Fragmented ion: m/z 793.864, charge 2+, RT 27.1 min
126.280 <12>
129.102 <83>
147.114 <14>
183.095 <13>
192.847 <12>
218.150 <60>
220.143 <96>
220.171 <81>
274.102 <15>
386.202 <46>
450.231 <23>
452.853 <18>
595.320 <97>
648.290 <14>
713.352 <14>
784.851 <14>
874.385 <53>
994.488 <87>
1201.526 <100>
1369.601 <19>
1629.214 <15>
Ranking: {"KAGEPETPEGEEDAK": "high, 90%"}
Mods: none
Elemental formula: C65H103N17O29
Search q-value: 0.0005
Neutral mass: 1585.713 Da
Assigned peaks:
y1-18: 129.102
y1: 147.114
y2: 218.150
b4: 386.202
y6: 648.290
b7: 713.352
prec-18^2: 784.851
y8: 874.385
y11: 1201.526
b13: 1369.601

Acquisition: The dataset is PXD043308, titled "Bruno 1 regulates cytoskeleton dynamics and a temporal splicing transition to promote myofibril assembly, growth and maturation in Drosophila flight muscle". organism=Drosophila melanogaster. Sample details: material: flight muscle. The protease used was trypsin. Setup: Q Exactive HF, HCD.